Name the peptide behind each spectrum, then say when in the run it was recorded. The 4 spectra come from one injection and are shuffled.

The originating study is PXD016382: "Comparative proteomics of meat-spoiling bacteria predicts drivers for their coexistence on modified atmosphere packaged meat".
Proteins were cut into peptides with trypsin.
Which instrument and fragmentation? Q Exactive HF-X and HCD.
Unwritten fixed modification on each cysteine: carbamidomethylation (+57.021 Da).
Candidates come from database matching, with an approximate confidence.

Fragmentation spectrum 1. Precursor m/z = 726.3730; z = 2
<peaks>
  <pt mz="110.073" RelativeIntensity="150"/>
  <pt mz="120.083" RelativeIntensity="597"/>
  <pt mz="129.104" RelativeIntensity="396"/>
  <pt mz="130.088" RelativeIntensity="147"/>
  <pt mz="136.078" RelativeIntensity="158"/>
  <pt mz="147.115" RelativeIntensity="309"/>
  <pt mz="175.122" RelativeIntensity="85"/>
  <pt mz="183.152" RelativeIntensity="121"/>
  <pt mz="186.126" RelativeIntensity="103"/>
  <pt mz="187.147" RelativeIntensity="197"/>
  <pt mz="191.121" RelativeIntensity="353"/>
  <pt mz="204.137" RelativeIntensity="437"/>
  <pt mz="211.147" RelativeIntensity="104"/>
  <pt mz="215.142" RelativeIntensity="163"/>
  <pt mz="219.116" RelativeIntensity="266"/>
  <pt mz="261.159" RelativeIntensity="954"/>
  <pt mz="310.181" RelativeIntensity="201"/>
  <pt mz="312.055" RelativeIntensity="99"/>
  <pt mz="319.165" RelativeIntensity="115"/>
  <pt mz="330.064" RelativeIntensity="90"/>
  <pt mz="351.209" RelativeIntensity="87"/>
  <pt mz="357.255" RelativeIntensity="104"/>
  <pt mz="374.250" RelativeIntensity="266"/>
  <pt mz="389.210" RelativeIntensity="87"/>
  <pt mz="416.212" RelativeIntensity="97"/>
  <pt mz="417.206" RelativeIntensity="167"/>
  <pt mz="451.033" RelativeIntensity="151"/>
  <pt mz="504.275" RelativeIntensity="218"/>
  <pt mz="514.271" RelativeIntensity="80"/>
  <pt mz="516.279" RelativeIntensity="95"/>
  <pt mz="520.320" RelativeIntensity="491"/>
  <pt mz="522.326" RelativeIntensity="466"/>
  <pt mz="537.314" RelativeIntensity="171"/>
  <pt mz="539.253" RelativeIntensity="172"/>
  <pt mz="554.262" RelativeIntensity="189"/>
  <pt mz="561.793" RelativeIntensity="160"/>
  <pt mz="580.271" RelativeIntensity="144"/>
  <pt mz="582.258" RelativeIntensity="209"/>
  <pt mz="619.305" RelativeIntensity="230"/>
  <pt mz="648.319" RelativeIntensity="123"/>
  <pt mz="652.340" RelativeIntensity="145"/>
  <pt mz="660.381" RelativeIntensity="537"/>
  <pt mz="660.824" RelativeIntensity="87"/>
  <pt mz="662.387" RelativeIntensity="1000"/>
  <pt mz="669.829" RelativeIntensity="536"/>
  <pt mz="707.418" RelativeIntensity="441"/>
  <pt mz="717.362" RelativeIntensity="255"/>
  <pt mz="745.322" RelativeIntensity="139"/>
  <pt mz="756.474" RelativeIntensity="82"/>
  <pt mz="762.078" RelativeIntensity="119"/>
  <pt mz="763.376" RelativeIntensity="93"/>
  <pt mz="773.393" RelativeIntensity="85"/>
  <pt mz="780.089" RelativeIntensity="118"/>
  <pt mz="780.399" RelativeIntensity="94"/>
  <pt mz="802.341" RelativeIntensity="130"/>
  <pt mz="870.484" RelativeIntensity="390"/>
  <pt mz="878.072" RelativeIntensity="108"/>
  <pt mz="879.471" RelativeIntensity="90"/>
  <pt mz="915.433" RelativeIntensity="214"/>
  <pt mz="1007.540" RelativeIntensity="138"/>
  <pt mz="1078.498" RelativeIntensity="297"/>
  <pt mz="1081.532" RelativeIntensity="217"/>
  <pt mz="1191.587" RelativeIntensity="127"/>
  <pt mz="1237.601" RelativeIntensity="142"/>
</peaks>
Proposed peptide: ITDDHYGLYIGGK
Match confidence: 99%
Fragment assignments: 110.073 imm H | 129.104 y1-18 | 130.088 y1-17 | 136.078 imm Y | 147.115 y1 | 186.126 y2-18 | 187.147 a2 | 204.137 y2 | 215.142 b2 | 261.159 y3 | 504.275 y9^2 | 537.314 y5 | 554.262 a5 | 561.793 y10^2 | 582.258 b5 | 619.305 y11^2 | 660.824 y12-18^2 | 669.829 y12^2 | 707.418 y7 | 717.362 prec-18^2 | 745.322 b6 | 802.341 b7 | 870.484 y8 | 915.433 b8 | 1007.540 y9 | 1078.498 b9 | 1191.587 b10 | 1237.601 y11
tR = 42.0 min

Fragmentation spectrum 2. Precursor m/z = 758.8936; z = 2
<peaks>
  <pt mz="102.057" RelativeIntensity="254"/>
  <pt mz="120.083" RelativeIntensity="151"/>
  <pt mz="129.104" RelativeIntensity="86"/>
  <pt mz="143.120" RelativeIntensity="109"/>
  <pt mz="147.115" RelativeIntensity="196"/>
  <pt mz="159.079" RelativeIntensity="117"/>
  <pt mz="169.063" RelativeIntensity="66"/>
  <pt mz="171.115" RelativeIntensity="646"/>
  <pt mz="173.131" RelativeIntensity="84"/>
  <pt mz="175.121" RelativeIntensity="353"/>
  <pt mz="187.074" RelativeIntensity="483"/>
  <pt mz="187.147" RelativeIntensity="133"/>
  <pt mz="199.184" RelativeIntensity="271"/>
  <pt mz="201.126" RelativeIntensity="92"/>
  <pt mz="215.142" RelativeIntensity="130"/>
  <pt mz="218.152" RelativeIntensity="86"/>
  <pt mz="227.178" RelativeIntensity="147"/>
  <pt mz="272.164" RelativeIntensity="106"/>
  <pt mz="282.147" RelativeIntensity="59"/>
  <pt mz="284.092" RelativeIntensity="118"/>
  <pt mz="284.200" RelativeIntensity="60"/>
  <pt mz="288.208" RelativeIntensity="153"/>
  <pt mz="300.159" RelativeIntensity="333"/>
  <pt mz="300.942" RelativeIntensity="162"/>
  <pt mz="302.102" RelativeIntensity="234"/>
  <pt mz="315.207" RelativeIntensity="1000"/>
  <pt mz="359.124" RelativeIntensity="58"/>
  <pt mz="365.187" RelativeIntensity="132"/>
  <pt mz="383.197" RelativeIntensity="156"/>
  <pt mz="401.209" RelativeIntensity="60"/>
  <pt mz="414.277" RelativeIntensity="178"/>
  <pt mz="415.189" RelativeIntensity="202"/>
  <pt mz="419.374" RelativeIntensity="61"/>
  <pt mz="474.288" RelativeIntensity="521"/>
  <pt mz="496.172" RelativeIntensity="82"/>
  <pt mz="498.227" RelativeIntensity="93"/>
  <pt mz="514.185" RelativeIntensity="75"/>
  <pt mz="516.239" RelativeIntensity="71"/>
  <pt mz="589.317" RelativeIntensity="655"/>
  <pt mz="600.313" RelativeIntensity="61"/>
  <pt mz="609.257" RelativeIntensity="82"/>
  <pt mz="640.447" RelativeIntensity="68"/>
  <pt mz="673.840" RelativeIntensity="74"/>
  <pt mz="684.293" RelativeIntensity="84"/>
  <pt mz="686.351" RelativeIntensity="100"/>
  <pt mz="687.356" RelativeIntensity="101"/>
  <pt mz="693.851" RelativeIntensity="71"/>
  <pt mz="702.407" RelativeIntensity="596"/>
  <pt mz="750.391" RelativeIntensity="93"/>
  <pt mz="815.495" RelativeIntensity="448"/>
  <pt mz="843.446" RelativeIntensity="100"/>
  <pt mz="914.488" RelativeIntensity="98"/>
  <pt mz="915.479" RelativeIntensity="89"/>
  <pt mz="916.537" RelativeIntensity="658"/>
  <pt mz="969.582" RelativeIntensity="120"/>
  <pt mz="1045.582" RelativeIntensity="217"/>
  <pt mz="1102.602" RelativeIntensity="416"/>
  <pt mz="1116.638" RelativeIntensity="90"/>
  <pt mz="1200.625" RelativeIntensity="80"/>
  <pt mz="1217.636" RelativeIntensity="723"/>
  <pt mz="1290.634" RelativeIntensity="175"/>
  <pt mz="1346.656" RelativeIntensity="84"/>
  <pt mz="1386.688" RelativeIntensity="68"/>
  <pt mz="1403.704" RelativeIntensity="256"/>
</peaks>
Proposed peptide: IGEDGETLIDWIR
Match confidence: 99%
Fragment assignments: 102.057 imm E | 143.120 a2 | 159.079 internal-GE-28 | 169.063 internal-GE-18 | 171.115 b2 | 175.121 y1 | 187.074 internal-GE | 187.147 internal-TL-28 | 199.184 internal-LI-28 | 215.142 internal-TL | 227.178 internal-LI | 272.164 a3 | 282.147 b3-18 | 284.092 internal-GED-18 | 288.208 y2 | 300.159 b3 | 302.102 internal-GED | 359.124 internal-GEDG | 401.209 internal-GETL | 415.189 b4 | 474.288 y3 | 589.317 y4 | 600.313 y10-18^2 | 673.840 y11^2 | 684.293 b7-18 | 702.407 y5 | 750.391 prec-17^2 | 815.495 y6 | 916.537 y7 | 1045.582 y8 | 1102.602 y9 | 1217.636 y10 | 1386.688 y12-17 | 1403.704 y12
tR = 61.1 min

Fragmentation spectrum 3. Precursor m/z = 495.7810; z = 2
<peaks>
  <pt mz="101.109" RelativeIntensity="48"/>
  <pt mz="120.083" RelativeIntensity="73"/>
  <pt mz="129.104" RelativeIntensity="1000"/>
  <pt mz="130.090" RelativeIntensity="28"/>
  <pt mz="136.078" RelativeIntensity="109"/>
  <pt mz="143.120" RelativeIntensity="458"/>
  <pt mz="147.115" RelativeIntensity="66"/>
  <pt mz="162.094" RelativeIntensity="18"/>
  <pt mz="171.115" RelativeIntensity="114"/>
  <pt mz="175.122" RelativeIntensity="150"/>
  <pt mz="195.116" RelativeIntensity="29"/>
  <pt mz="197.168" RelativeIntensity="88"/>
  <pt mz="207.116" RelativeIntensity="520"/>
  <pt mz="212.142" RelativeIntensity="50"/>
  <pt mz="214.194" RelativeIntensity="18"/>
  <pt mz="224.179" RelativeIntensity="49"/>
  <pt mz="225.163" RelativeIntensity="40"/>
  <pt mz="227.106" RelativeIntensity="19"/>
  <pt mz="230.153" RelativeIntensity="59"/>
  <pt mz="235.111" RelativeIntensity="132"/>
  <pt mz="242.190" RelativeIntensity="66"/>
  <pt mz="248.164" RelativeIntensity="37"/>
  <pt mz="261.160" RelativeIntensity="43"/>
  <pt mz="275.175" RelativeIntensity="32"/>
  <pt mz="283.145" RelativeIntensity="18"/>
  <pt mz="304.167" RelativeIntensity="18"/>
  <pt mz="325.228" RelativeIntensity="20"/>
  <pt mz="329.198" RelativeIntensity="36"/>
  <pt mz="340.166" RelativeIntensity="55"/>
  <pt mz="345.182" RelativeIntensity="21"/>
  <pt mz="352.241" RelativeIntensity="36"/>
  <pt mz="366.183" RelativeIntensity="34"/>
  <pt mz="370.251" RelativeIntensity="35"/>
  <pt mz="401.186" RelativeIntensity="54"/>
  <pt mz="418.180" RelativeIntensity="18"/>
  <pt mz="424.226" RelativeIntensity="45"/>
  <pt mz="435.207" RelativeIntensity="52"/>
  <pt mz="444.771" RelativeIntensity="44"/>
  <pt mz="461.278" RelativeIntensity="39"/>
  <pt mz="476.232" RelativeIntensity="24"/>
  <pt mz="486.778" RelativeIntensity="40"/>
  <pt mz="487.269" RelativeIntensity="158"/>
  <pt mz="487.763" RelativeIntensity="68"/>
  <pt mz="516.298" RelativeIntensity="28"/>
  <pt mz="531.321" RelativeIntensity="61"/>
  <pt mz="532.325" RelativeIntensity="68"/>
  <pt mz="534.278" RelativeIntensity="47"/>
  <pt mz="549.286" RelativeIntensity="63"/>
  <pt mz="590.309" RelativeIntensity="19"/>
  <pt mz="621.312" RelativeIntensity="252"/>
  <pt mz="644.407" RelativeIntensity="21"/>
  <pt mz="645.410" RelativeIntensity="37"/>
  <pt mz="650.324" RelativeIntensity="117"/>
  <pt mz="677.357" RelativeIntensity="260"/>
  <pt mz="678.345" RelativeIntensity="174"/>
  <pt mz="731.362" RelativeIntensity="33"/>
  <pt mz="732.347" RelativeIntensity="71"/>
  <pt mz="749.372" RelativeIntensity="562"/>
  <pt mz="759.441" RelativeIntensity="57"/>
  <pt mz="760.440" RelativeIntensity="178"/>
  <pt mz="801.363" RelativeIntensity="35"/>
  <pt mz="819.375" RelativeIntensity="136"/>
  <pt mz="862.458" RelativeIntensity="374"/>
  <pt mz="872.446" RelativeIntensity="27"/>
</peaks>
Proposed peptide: KLQSVMER
Match confidence: 99%
Fragment assignments: 101.109 a1 | 175.122 y1 | 214.194 a2 | 224.179 b2-18 | 225.163 b2-17 | 242.190 b2 | 304.167 y2 | 352.241 b3-18 | 366.183 y6-18^2 | 370.251 b3 | 418.180 y3-17 | 435.207 y3 | 486.778 prec-18^2 | 487.269 prec-17^2 | 534.278 y4 | 621.312 y5 | 731.362 y6-18 | 732.347 y6-17 | 749.372 y6 | 862.458 y7
Another precursor seems to contribute: TKDLPSVTK [z=2] - 147.115 y1 | 230.153 b2 | 248.164 y2 | 345.182 b3 | 531.321 y5 | 644.407 y6 | 759.441 y7
tR = 28.1 min

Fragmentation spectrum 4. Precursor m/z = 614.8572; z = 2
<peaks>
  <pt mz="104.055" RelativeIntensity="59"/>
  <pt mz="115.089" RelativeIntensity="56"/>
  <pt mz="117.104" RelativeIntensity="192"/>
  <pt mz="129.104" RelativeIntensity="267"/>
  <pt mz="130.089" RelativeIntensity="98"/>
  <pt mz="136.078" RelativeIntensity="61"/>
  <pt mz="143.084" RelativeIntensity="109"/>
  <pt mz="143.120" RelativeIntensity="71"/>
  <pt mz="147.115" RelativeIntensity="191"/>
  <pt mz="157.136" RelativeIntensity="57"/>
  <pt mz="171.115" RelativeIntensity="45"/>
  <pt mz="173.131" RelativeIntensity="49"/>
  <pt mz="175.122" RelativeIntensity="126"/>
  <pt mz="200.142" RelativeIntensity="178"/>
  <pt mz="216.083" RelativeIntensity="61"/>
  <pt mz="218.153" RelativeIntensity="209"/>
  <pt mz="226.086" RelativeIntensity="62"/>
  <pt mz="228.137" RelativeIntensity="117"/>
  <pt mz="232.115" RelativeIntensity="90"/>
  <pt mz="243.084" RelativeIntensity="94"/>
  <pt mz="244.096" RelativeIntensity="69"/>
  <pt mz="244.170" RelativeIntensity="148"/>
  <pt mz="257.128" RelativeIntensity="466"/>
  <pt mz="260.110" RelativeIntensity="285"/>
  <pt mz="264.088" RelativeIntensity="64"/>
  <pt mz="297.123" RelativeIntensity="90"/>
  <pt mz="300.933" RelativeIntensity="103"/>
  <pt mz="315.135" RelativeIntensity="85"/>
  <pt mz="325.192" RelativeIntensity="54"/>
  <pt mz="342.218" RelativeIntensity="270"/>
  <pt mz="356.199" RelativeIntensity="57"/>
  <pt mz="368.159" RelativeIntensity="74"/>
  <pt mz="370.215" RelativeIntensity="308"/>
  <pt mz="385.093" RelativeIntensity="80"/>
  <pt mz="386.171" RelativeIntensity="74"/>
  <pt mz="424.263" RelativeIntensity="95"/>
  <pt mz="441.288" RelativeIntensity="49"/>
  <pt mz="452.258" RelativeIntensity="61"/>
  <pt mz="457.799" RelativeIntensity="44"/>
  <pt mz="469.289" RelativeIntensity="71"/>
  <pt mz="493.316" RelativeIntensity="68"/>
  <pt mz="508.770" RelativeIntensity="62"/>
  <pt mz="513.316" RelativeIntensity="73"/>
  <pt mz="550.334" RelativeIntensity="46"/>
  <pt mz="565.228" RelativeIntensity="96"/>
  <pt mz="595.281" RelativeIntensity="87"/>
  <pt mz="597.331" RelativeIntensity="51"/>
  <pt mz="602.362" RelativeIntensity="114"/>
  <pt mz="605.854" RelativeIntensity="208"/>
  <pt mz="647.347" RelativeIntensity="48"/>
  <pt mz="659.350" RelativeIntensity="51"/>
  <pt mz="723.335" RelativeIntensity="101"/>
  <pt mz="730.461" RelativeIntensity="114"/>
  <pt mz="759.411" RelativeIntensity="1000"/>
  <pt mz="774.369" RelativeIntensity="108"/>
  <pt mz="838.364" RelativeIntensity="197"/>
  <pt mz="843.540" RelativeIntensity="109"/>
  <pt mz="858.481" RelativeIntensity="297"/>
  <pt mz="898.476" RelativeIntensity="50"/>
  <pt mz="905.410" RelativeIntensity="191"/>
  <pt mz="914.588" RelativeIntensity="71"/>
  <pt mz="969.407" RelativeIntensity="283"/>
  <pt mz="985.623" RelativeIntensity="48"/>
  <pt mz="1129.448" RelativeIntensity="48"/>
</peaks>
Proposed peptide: ENAALKAEAIAK
Match confidence: 99%
Fragment assignments: 129.104 y1-18 | 130.089 y1-17 | 147.115 y1 | 200.142 y2-18 | 218.153 y2 | 226.086 b2-18 | 244.096 b2 | 297.123 b3-18 | 315.135 b3 | 368.159 b4-18 | 386.171 b4 | 457.799 y9^2 | 493.316 y10^2 | 513.316 y5-18 | 550.334 y11^2 | 602.362 y6 | 605.854 prec-18^2 | 730.461 y7 | 843.540 y8 | 898.476 b9 | 914.588 y9 | 985.623 y10
tR = 32.8 min